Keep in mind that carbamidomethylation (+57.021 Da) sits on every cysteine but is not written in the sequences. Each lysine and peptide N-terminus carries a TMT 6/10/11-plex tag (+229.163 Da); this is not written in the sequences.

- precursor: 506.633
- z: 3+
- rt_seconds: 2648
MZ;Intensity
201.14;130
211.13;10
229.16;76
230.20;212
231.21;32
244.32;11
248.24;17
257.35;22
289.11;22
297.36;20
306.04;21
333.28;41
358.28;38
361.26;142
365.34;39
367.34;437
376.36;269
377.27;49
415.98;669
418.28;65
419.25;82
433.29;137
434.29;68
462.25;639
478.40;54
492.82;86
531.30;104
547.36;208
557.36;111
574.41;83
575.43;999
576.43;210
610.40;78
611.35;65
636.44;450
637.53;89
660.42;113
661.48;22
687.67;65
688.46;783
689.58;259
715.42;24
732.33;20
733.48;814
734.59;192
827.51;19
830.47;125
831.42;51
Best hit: MTILPPMEK
Confidence: 0.99
Molecular formula: C63[13C]8H122N12[15N]2O17S2; Calculated mass: 1516.8763 Da; Bonds covered: 7 of 8; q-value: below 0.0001; Protein: Alanine aminotransferase 1 (Gpt, Q8QZR5); Residues: 468-476; Taxon: Mus musculus; Precursor neutral mass: 1516.877 Da; Stretches of unproven order: M7-E8
Assignments:
575.43  b3
733.48  y4
688.46  b4
415.98  y5²⁺
462.25  b2
636.44  y3
367.34  y4²⁺
376.36  y1
689.58  b4 13C
576.43  b3 13C
547.36  a3
734.59  y4 13C
361.26  b1
830.47  y5
557.36  b3-H2O
637.53  y3 13C
831.42  y5 13C
377.27  y1 13C
333.28  a1
715.42  y4-H2O

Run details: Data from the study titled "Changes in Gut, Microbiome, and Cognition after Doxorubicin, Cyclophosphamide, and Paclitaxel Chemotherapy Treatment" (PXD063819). The biological source of the sample is Mus musculus. The digest was prepared with trypsin. The data come from Orbitrap Eclipse. Fragment tolerance: 0.5 m/z.